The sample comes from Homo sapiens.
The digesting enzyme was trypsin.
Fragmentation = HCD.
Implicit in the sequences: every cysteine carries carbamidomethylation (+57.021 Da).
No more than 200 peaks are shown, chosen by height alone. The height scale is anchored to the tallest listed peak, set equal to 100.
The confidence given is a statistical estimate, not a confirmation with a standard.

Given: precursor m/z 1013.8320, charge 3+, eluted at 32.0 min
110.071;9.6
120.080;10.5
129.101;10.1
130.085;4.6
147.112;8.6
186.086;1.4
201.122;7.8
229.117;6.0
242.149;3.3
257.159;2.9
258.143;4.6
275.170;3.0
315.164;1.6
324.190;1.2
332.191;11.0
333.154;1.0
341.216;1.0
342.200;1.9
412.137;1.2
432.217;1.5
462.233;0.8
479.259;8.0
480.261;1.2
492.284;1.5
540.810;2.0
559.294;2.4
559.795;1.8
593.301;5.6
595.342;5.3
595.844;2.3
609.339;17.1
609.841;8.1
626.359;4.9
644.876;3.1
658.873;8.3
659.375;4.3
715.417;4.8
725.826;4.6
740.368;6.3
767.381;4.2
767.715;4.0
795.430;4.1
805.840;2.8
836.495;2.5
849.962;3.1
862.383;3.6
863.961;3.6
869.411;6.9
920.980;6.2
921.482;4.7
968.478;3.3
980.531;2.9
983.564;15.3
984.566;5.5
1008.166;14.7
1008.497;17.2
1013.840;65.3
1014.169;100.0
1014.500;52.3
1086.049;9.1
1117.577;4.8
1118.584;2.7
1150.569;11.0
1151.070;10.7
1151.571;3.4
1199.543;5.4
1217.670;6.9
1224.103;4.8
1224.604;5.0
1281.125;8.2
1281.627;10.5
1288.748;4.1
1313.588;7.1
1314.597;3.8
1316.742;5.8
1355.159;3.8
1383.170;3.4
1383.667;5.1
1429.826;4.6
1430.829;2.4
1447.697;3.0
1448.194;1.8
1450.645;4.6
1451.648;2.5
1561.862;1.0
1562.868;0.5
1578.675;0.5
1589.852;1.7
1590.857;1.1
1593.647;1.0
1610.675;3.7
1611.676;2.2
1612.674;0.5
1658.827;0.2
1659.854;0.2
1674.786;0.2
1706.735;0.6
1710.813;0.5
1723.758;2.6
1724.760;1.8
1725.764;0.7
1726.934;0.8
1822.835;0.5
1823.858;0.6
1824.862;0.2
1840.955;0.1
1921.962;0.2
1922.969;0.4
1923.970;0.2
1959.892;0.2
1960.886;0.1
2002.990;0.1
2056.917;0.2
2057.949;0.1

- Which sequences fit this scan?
  EVLAGRPLFPHVLCHNCAVEFNFGQK
Conf.: 99%
Also possible: none

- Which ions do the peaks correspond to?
  110.071,immonium H
120.080,immonium F
129.101,y1-H2O
130.085,y1-NH3
147.112,y1
186.086,internal-GQ
201.122,a2
229.117,b2
242.149,internal-LAG
257.159,y2-H2O
258.143,y2-NH3
275.170,y2
315.164,y3-NH3
324.190,b3-H2O
332.191,y3
333.154,internal-FGQ
341.216,internal-VLAG
342.200,b3
412.137,internal-CHN
462.233,y4-NH3
479.259,y4
480.261,y4 13C
492.284,b9++
540.810,b10++
593.301,y5
609.339,b11++
609.841,b11++ 13C
626.359,b6
658.873,b12++
659.375,b12++ 13C
715.417,b13++
725.826,y12++
740.368,y6
795.430,b14++
805.840,y13++
836.495,b8
862.383,y14++
863.961,b15++
869.411,y7
920.980,b16++
921.482,b16++ 13C
968.478,y8
983.564,b9
984.566,b9 13C
1008.166,precursor-NH3+++
1008.497,precursor-NH3+++ 13C
1013.840,precursor+++
1014.169,precursor+++ 13C
1014.500,precursor+++ 13C2
1086.049,b19++
1150.569,b20++
1151.070,b20++ 13C
1151.571,b20++ 13C2
1199.543,y10
1217.670,b11
1224.103,b21++
1224.604,b21++ 13C
1281.125,b22++
1281.627,b22++ 13C
1288.748,a12
1313.588,y11
1314.597,y11 13C
1316.742,b12
1383.170,b24++
1383.667,b24++ 13C
1429.826,b13
1430.829,b13 13C
1450.645,y12
1451.648,y12 13C
1561.862,a14
1562.868,a14 13C
1589.852,b14
1590.857,b14 13C
1593.647,y13-NH3
1610.675,y13
1611.676,y13 13C
1612.674,y13 13C2
1706.735,y14-NH3
1723.758,y14
1724.760,y14 13C
1725.764,y14 13C2
1822.835,y15
1840.955,b16
1959.892,y16
1960.886,y16 13C

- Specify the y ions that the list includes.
  y1, y2, y3, y4, y5, y6, y7, y8, y10, y11, y12, y13, y14, y15 and y16.

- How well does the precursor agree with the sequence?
  The expected m/z is 1013.8409, making the error -8.7 ppm.

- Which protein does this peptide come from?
  Heterogeneous nuclear ribonucleoprotein U (HNRNPU, Q00839), residues 437 to 462.